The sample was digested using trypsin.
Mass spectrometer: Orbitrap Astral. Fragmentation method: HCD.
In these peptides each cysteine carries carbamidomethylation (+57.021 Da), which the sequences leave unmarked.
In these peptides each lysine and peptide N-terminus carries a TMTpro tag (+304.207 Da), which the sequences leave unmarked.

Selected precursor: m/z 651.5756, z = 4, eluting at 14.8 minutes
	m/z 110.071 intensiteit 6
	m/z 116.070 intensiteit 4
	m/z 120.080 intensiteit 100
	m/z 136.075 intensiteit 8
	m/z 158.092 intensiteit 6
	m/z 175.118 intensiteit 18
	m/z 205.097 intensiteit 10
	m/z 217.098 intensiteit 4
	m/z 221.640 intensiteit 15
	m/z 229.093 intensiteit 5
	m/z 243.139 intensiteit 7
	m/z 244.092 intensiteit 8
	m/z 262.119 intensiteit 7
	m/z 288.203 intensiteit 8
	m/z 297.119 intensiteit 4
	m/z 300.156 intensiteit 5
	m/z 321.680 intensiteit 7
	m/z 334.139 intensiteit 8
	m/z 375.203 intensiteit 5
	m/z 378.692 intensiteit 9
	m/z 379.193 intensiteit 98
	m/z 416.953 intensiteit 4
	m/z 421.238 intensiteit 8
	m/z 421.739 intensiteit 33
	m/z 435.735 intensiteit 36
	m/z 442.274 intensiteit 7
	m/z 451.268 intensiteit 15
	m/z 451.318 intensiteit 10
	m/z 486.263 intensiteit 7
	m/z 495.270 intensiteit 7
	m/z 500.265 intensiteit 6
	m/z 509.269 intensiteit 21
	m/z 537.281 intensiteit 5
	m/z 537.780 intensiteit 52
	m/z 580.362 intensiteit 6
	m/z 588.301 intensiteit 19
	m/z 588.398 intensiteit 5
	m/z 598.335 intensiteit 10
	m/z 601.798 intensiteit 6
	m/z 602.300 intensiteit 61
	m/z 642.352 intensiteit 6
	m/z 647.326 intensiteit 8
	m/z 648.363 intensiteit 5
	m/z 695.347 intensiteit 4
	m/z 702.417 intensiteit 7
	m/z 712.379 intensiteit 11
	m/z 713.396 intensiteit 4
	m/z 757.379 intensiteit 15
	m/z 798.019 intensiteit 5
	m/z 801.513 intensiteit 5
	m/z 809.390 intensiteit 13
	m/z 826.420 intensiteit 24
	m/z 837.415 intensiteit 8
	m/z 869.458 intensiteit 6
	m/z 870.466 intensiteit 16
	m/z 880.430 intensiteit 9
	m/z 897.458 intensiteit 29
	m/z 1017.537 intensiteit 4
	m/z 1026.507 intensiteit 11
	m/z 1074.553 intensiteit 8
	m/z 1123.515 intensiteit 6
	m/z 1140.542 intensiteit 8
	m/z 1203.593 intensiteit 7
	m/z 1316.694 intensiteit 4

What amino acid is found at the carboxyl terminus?
The residue is arginine (R).

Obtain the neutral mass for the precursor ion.
2602.273 Da; that is (m/z − 1.00728) times 4.

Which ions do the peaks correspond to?
175.118 [y_1 +R], 288.203 [y_2 +I], 451.268 [y_3 +Y], 598.335 [y_4 +F], 712.379 [y_5 +N], 826.420 [y_6 +N], 897.458 [y_7 +A], 1026.507 [y_8 +E], 1140.542 [y_9 +N], 442.274 [b_1 +H], 221.640 [b_1++], 642.352 [b_3 +AE], 321.680 [b_3++], 757.379 [b_4 +D], 379.193 [b_4++], 870.466 [b_5 +I], 435.735 [b_5++], 1017.537 [b_6 +F], 509.269 [b_6++], 1074.553 [b_7 +G], 537.780 [b_7++], 1203.593 [b_8 +E], 602.300 [b_8++], 158.092 [y_1-NH3], 695.347 [y_5-NH3], 809.390 [y_6-NH3], 880.430 [y_7-NH3], 1123.515 [y_9-NH3], 500.265 [b_6-H2O++], 647.326 [prec-NH3++++], 205.097 [int(FG)], 229.093 [int(NN)], 244.092 [int(NE)], 262.119 [int(FN)], 300.156 [int(GEL)], 334.139 [int(FGE)], 375.203 [int(LFN)], 110.071 [imm(H)], 120.080 [imm(F)], 136.075 [imm(Y)]

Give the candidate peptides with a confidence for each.
HAEDIFGELFNEANNFYIR (firm, 99%)

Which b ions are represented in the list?
b1, b3, b4, b5, b6, b7 and b8.

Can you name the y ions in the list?
y1, y2, y3, y4, y5, y6, y7, y8 and y9.

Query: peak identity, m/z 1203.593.
That's b_8 at m/z 1203.593, in other words the first 8 residues (HAEDIFGE), charge 1+.

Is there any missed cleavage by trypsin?
No, none.